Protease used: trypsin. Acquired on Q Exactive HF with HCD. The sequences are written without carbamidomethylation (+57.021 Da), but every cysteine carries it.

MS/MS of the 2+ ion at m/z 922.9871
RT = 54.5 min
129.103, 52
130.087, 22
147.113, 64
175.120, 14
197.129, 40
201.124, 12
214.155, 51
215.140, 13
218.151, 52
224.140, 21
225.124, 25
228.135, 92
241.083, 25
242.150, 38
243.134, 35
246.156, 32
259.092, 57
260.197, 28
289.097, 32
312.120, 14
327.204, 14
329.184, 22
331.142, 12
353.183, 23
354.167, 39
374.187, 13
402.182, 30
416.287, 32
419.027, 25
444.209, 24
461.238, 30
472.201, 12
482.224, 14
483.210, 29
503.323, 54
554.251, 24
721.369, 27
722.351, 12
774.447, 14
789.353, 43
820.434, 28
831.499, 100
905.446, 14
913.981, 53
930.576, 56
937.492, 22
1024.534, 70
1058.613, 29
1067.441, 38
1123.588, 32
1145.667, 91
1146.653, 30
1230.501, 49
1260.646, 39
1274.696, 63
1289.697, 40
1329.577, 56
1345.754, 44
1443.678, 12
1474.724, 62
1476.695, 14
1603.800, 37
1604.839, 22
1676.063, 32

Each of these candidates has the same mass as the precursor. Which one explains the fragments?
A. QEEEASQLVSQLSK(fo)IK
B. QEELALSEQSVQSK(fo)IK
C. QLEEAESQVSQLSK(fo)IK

Answer: C

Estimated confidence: 0.90
Peak assignments: 147.113 is y1 +K; 260.197 is y2 +I; 416.287 is y3 +K(fo); 503.323 is y4 +S; 831.499 is y7 +SQL; 930.576 is y8 +V; 1058.613 is y9 +Q; 1145.667 is y10 +S; 1274.696 is y11 +E; 1345.754 is y12 +A; 1603.800 is y14 +EE; 242.150 is b2 +QL; 129.103 is y1-18; 130.087 is y1-17; 224.140 is b2-18; 225.124 is b2-17; 353.183 is b3-18; 354.167 is b3-17; 482.224 is b4-18; 483.210 is b4-17; 554.251 is b5-17; 214.155 is a2; 913.981 is p-18^2; 201.124 is int LS; 215.140 is int LE-28; 228.135 is int QV; 241.083 is int EE-18; 243.134 is int LE; 259.092 is int EE; 329.184 is int SQL; 444.209 is int ESQV